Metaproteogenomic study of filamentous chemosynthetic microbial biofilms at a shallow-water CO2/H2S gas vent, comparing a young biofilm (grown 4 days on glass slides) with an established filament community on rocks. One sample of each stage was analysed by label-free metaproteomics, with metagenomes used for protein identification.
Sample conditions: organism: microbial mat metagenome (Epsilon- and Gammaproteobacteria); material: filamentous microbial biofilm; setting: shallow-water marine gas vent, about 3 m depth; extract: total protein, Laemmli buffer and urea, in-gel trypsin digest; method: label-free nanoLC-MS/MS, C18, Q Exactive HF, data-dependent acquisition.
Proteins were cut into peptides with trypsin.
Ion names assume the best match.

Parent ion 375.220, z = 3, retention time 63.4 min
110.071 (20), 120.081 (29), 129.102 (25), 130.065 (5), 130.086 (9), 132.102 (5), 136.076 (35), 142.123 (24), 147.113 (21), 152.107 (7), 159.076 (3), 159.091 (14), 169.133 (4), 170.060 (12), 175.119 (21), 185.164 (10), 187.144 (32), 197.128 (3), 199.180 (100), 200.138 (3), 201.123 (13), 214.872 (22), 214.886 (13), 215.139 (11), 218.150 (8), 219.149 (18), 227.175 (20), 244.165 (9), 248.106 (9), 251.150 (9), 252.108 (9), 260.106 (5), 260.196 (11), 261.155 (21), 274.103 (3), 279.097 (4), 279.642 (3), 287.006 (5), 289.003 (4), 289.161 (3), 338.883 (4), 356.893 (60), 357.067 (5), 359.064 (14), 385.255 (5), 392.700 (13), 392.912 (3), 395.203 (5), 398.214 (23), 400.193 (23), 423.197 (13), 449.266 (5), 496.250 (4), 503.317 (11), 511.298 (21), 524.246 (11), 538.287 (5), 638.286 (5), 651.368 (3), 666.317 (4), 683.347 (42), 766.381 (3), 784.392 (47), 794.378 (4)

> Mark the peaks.
| m/z | ion |
|---|---|
| 147.113 | y1 |
| 261.155 | y2 |
| 398.214 | y3 |
| 511.298 | y4 |
| 683.347 | y6 |
| 784.392 | y7 |
| 392.700 | y7^2+ |
| 227.175 | b2 |
| 129.102 | y1-H2O |
| 130.086 | y1-NH3 |
| 666.317 | y6-NH3 |
| 766.381 | y7-H2O |
| 199.180 | a2 |
| 274.103 | TGD internal |
| 423.197 | GDLH internal |
| 110.071 | Imm-H |

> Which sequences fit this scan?
LILTGDLHNK - 99%